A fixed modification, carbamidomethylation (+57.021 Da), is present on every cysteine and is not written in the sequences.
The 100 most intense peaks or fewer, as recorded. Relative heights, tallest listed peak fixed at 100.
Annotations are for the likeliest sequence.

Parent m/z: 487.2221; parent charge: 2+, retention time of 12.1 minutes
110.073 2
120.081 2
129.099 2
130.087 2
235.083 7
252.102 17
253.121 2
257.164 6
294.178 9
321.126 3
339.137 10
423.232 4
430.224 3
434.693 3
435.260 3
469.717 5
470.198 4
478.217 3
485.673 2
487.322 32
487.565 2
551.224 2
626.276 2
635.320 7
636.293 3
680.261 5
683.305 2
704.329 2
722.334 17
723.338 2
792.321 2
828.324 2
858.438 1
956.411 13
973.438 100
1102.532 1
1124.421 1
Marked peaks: 294.178 y2; 423.232 y3; 635.320 y5; 722.334 y6; 252.102 b2; 339.137 b3; 551.224 b5; 680.261 b6; 129.099 y1-H2O; 130.087 y1-NH3; 704.329 y6-H2O; 235.083 b2-NH3; 321.126 b3-H2O; 478.217 prec-H2O^2; 973.438 prec; 110.073 Imm-H; 120.081 Imm-F; 723.338 y6 M+1
Peptide call: NHSPDEFK
Confidence in the match: very high, 99%
Elemental formula: C42H60N12O15
Theoretical neutral mass: 972.4301 Da
Measured neutral mass: 972.430 Da
Stretches of unproven order: N1-H2, P4-D5, F7-K8

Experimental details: Digestion protease: trypsin.